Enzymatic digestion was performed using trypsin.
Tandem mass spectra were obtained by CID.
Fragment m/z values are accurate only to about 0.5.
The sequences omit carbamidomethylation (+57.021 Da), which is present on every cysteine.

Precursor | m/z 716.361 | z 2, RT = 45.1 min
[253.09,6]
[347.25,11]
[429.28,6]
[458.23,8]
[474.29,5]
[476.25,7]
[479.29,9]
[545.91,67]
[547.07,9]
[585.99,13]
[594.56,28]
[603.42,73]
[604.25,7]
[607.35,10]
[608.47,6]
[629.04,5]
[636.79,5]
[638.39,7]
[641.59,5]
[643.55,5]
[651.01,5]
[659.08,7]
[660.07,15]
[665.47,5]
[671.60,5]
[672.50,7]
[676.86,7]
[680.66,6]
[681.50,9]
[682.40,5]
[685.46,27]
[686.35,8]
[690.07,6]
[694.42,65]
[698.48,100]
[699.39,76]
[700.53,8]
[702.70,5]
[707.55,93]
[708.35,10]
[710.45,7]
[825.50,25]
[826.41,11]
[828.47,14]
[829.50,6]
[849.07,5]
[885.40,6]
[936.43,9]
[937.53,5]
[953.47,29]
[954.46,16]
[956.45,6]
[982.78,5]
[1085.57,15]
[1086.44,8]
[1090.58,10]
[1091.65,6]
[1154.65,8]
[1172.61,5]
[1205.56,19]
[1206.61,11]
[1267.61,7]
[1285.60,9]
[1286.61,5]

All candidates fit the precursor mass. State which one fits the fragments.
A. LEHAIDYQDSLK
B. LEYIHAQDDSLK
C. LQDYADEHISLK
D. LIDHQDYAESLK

(D)
In terms of matched b and y ions, the counts are 6 for A, 6 for B, 6 for C and 19 for D.

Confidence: firm
Peak labels: 347.25 is y3 | 458.23 is y4-18 | 476.25 is y4 | 479.29 is b4 | 545.91 is y9^2+ | 603.42 is y10^2+ | 607.35 is b5 | 660.07 is y11^2+ | 694.42 is a6 | 707.55 is precursor-18^2+ | 710.45 is y6 | 825.50 is y7 | 826.41 is y7 13C | 885.40 is b7 | 936.43 is y8-17 | 937.53 is y8-17 13C | 953.47 is y8 | 954.46 is y8 13C | 956.45 is b8 | 1085.57 is b9 | 1086.44 is b9 13C | 1090.58 is y9 | 1091.65 is y9 13C | 1154.65 is b10-18 | 1172.61 is b10 | 1205.56 is y10 | 1206.61 is y10 13C | 1267.61 is b11-18 | 1285.60 is b11 | 1286.61 is b11 13C